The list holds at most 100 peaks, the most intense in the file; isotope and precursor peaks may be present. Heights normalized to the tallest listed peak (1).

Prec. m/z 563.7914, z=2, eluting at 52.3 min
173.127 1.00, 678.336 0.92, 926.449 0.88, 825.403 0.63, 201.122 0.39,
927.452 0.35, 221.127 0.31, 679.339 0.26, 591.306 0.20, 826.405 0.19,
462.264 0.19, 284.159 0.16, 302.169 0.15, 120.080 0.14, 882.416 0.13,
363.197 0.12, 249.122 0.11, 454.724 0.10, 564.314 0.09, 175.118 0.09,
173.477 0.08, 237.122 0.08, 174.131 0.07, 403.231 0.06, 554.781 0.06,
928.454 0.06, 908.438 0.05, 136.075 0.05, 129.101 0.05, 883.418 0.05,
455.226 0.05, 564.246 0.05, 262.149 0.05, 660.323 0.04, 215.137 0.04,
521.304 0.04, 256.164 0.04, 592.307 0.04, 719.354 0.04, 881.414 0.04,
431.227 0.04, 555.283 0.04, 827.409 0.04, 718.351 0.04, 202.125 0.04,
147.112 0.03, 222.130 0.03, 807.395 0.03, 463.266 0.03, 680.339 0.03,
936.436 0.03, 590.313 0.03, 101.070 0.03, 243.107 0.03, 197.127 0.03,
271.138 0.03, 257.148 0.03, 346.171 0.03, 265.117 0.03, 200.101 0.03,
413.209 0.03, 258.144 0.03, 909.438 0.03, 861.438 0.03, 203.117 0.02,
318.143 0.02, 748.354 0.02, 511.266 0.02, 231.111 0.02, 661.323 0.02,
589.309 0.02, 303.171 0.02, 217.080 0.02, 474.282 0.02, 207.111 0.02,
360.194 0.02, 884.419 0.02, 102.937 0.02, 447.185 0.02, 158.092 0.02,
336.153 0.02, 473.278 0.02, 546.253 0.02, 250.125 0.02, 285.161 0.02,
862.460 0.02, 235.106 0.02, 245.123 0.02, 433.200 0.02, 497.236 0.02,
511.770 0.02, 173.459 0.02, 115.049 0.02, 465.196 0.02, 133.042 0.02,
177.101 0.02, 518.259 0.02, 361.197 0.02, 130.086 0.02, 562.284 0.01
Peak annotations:
| m/z | ion |
|---|---|
| 175.118 | y1+ |
| 262.149 | y2+ |
| 363.197 | y3+ |
| 462.264 | y4+ |
| 591.306 | y5+ |
| 678.336 | y6+ |
| 825.403 | y7+ |
| 413.209 | y7++ |
| 926.449 | y8+ |
| 201.122 | b2+ |
| 302.169 | b3+ |
| 158.092 | y1-NH3+ |
| 245.123 | y2-NH3+ |
| 346.171 | y3-NH3+ |
| 660.323 | y6-H2O+ |
| 807.395 | y7-H2O+ |
| 908.438 | y8-H2O+ |
| 454.724 | y8-H2O++ |
| 511.266 | y9-H2O++ |
| 284.159 | b3-H2O+ |
| 431.227 | b4-H2O+ |
| 518.259 | b5-H2O+ |
| 173.127 | a2+ |
| 554.781 | parent-H2O++ |
| 197.127 | internal-LT-H2O |
| 207.111 | internal-FS-CO |
| 215.137 | internal-LT |
| 217.080 | internal-SE |
| 221.127 | internal-TF-CO |
| 231.111 | internal-TF-H2O |
| 235.106 | internal-FS |
| 249.122 | internal-TF |
| 318.143 | internal-TFS-H2O |
| 336.153 | internal-TFS |
| 465.196 | internal-TFSE |
| 120.080 | F immonium |
| 174.131 | a2+ M+1 |
| 202.125 | b2+ M+1 |
| 222.130 | internal-TF-CO M+1 |
| 250.125 | internal-TF M+1 |
| 285.161 | b3-H2O+ M+1 |
| 303.171 | b3+ M+1 |
| 455.226 | y8-H2O++ M+1 |
| 463.266 | y4+ M+1 |
| 511.770 | y9-H2O++ M+1 |
| 555.283 | parent-H2O++ M+1 |
| 592.307 | y5+ M+1 |
| 661.323 | y6-H2O+ M+1 |
| 679.339 | y6+ M+1 |
| 680.339 | y6+ M+2 |
| 826.405 | y7+ M+1 |
| 827.409 | y7+ M+2 |
| 909.438 | y8-H2O+ M+1 |
| 927.452 | y8+ M+1 |
| 928.454 | y8+ M+2 |
What it could be:
  SLTFSEVTSR	99%
Modifications: none; Monoisotopic mass: 1125.5666 Da; Backbone bonds with an ion: 8 of 9; Residues the ladder does not order: S1-L2

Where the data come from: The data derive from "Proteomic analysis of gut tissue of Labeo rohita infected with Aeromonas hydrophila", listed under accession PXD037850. Sample organism: Labeo rohita. The proteins were cleaved with trypsin. MS/MS on Orbitrap Fusion, fragmentation by HCD.